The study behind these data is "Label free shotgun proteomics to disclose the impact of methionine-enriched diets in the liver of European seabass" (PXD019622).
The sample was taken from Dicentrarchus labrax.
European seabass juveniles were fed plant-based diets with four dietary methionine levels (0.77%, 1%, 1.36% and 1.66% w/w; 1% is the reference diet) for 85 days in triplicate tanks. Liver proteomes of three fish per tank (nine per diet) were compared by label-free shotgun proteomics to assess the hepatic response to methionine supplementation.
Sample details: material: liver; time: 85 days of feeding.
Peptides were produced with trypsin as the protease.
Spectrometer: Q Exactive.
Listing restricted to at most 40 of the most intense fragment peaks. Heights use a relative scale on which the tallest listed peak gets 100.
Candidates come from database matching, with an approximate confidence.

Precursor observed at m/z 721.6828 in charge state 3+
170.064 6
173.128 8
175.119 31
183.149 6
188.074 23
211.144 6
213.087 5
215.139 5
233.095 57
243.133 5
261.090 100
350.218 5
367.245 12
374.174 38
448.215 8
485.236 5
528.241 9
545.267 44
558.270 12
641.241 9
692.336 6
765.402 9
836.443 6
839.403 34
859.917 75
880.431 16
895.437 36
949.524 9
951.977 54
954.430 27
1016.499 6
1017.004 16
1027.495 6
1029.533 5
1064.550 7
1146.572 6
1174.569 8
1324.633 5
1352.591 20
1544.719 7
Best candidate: MELAPLRPWDDFFPGTDR
ID confidence: 0.99
Modifications: none; Precursor mass error: +0.5 ppm; Intensity explained: 79%; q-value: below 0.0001; From protein: PRA1 family protein (LOC127377516, A0A8C4GZX6); Residues: 5-22; Taxon: Dicentrarchus labrax; Residues whose order the peaks leave open: P5-R7, P8-D10, G15-D17
Fragment assignments:
261.090 → b2
859.917 → y14++
233.095 → a2
951.977 → y16++
545.267 → y5
374.174 → b3
895.437 → y15++
839.403 → y7
175.119 → y1
954.430 → y8
1352.591 → y11
367.245 → PLR internal
528.241 → y5-NH3
765.402 → PLRPWD internal
448.215 → y4
1016.499 → y17++
692.336 → y6
211.144 → PL internal
183.149 → PL-CO internal
1324.633 → b11
243.133 → EL internal
215.139 → EL-CO internal